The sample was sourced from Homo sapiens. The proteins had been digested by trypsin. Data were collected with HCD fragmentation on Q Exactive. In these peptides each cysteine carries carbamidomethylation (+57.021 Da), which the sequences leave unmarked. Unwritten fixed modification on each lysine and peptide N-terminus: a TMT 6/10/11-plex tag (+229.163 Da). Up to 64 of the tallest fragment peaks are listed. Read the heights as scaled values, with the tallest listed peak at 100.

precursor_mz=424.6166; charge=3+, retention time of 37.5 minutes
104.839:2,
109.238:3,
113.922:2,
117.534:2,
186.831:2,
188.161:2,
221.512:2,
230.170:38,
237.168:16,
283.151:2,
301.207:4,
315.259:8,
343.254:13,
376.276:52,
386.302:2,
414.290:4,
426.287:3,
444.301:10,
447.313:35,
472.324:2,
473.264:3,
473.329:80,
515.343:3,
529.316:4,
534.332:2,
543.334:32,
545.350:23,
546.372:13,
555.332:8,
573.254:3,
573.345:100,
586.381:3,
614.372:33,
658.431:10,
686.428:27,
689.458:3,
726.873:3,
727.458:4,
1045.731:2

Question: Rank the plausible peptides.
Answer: LTEIIPK (99%)

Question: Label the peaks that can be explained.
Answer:
y1	376.276
y2	473.329
y2++	237.168
b1	343.254
b2	444.301
b3	573.345
b4	686.428
b2-H2O	426.287
b3-H2O	555.332
a1	315.259
a3	545.350
a4	658.431
whole tag	230.170